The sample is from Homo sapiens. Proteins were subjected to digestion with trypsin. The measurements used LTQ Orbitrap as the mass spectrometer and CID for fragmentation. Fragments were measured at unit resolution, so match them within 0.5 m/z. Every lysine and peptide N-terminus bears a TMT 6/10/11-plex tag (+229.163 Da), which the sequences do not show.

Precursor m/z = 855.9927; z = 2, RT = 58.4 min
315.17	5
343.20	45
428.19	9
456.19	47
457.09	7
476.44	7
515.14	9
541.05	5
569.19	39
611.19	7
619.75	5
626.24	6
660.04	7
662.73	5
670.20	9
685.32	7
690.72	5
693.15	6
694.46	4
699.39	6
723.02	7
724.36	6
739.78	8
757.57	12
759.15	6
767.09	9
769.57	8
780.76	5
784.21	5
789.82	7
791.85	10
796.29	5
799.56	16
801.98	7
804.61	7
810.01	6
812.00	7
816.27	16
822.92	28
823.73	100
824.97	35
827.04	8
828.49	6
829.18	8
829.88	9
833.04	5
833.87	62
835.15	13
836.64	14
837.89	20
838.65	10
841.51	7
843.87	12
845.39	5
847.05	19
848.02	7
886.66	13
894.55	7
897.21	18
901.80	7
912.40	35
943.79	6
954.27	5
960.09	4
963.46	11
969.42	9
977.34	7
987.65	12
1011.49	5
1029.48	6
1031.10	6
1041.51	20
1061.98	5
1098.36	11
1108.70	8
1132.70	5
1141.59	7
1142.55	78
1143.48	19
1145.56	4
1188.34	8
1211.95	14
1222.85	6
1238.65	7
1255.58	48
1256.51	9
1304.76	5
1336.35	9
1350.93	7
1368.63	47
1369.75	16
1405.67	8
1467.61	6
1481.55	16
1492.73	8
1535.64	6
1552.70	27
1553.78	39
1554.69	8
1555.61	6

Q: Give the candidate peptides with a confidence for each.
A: LLITESTYATTIR
ID confidence: very strong
Lower-ranked matches: none close

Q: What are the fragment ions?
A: y6 at 724.36; y8 at 912.40; y9 at 1041.51; y10 at 1142.55; y11 at 1255.58; y12 at 1368.63; b1 at 343.20; b2 at 456.19; b3 at 569.19; b4 at 670.20; b5 at 799.56; b6 at 886.66; b7 at 987.65; y11-NH3 at 1238.65; b7-H2O at 969.42; b8-H2O at 1132.70; b10-H2O at 1304.76; b11-H2O at 1405.67; a1 at 315.17; a2 at 428.19; precursor-H2O++ at 847.05; b2 13C at 457.09; y10 13C at 1143.48; y11 13C at 1256.51; y12 13C at 1369.75

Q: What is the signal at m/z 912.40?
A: Peak m/z 912.40 -> y8: the last 8 residues (STYATTIR), charge 1+.

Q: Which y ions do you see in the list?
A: y6, y8, y9, y10, y11 and y12.

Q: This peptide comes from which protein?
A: Integrator complex subunit 11 (INTS11, Q5TA45), residues 199 to 211.